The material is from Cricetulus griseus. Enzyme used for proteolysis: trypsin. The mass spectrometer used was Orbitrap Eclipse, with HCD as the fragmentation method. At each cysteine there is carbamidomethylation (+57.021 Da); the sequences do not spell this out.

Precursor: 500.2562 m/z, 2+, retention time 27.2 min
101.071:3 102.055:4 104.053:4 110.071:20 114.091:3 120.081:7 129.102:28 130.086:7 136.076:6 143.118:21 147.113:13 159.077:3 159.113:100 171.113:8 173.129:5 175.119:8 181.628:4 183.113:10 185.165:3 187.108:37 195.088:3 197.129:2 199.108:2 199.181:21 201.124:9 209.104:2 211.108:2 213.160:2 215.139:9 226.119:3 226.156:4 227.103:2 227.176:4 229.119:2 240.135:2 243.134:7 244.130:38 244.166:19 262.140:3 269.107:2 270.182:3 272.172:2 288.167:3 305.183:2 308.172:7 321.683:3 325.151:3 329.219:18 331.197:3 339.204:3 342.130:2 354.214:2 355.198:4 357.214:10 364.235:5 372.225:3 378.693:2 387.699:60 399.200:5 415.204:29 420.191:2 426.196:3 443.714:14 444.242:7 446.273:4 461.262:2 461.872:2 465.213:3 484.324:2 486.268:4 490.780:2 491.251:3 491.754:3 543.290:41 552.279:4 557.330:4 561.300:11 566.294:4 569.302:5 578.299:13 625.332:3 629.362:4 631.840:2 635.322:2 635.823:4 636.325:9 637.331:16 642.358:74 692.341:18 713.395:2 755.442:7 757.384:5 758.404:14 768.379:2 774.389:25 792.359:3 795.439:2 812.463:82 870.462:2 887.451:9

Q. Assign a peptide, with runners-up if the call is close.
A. LGHMDLASR
Confidence: high, 99%

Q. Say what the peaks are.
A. 175.12 (y1), 446.27 (y4), 561.30 (y5), 692.34 (y6), 415.20 (y7(2+)), 443.71 (y8(2+)), 171.11 (b2), 308.17 (b3), 543.29 (y5-H2O), 211.11 (b4-H2O(2+)), 143.12 (a2), 491.25 (parent-H2O(2+)), 104.05 (M immonium), 110.07 (H immonium), 491.75 (parent-H2O(2+) iso1)
Looks chimeric with: SVGIVGNQPK (2+, m/z 499.79): 147.11 (y1), 187.11 (b2), 244.13 (b3), 244.17 (y2), 357.21 (b4), 372.23 (y3), 486.27 (y4), 642.36 (y6), 755.44 (y7), 812.46 (y8)